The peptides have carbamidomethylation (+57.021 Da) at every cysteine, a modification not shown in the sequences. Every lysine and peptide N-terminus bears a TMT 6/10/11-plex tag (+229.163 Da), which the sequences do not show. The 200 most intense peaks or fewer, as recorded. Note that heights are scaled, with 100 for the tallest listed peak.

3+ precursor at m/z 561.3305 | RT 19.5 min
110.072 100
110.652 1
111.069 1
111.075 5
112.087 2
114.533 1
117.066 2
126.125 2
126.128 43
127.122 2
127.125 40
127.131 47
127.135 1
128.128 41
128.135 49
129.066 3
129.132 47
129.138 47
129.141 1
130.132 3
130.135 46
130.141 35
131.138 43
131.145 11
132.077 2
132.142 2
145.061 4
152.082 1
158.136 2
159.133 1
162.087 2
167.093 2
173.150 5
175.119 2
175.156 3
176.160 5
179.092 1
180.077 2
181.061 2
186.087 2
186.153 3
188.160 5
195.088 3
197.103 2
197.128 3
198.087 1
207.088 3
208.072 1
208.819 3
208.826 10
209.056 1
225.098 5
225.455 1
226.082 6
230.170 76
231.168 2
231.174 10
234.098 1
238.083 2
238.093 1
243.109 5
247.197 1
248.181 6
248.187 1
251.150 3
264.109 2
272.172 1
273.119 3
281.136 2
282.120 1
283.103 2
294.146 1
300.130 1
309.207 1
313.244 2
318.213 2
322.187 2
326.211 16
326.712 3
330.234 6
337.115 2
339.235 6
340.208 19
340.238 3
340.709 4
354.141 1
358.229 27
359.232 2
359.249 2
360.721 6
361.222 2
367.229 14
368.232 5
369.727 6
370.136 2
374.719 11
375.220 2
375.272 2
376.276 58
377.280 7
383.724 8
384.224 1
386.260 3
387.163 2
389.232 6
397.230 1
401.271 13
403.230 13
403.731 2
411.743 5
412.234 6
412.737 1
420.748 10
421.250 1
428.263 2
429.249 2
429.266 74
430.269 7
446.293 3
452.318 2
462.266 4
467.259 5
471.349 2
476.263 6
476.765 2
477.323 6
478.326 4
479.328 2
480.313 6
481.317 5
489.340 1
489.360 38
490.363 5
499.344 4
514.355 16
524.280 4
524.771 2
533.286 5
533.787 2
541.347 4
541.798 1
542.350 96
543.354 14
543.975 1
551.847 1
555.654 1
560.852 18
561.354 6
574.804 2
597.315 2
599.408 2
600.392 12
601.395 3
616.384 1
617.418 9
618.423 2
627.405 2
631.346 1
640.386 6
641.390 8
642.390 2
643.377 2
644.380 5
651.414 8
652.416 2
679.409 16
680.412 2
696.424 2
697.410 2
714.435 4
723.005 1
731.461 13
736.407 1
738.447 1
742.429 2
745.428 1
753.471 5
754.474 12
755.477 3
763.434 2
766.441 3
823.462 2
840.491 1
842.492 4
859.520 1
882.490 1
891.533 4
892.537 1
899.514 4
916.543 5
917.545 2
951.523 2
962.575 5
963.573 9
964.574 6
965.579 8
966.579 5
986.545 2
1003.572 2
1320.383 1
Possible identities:
1. QALHSGQNQLK: high, 99%
PTMs: only the fixed ones | Bond coverage: 10 of 10 | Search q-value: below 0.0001 | Protein: Delta-1-pyrroline-5-carboxylate synthase (ALDH18A1, P54886) | Residues: 139-149 | Observed mass: 1680.970 Da | Order not fixed by the main ion series: none
Fragment assignments: 110.072 H immonium, 542.350 b(3), 230.170 tag ion, 429.266 b(2), 376.276 y(1), 128.135 reporter, 127.131 reporter, 129.132 reporter, 129.138 reporter, 130.135 reporter, 131.138 reporter, 126.128 reporter, 128.128 reporter, 127.125 reporter, 489.360 y(2), 130.141 reporter, 358.229 b(1), 340.208 b(4)^2, 514.355 a(3), 679.409 b(4), 543.354 b(3) isotope, 401.271 a(2), 403.230 b(6)-H2O^2, 731.461 y(4), 600.392 y(3)-NH3, 374.719 b(5)-H2O^2, 131.145 reporter, 231.174 tag ion isotope, 617.418 y(3), 651.414 a(4), 383.724 b(5)^2, 430.269 b(2) isotope, 377.280 y(1) isotope, 330.234 a(1), 412.234 b(6)^2, 476.263 b(7)^2, 243.109 int QN, 490.363 y(2) isotope, 225.098 int HS, 533.286 b(8)^2, 916.543 y(6), 467.259 b(7)-H2O^2, 111.075 H immonium isotope, 145.061 int SG, 340.709 b(4)^2 isotope, 524.280 b(8)-H2O^2, 899.514 y(6)-NH3, 714.435 y(4)-NH3, 842.492 y(5)-NH3, 273.119 int SGQ, 251.150 int LH, 766.441 b(5), 601.395 y(3)-NH3 isotope, 207.088 int HS-H2O, 130.132 reporter, 599.408 y(3)-H2O, 403.731 b(6)-H2O^2 isotope, 359.232 b(1) isotope, 375.220 b(5)-H2O^2 isotope, 359.249 y(1)-NH3, 1003.572 y(7), 823.462 b(6), 917.545 y(6) isotope, 524.771 b(8)-NH3^2, 186.087 int GQ, 986.545 y(7)-NH3, 387.163 int SGQN, 597.315 b(9)^2, 618.423 y(3) isotope, 476.765 b(7)^2 isotope, 127.122 reporter, 533.787 b(8)^2 isotope, 680.412 b(4) isotope, 132.142 reporter isotope, 652.416 a(4) isotope, 126.125 reporter, 264.109 int HSG-H2O, 117.066 int SG-CO, 471.349 y(2)-H2O, 322.187 int ALH, 197.103 int HS-CO, 951.523 b(7), 859.520 y(5), 300.130 int GQN, 555.654 prec-NH3^3, 127.135 reporter, 412.737 b(6)^2 isotope, 282.120 int HSG, 129.141 reporter, 738.447 a(5), 384.224 b(5)^2 isotope

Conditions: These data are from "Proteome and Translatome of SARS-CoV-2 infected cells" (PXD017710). Organism of origin: Homo sapiens. The sample: run type: fraction series; material: cells; fraction: 6. The sample was digested using trypsin. Spectra from Q Exactive HF, fragmentation method HCD.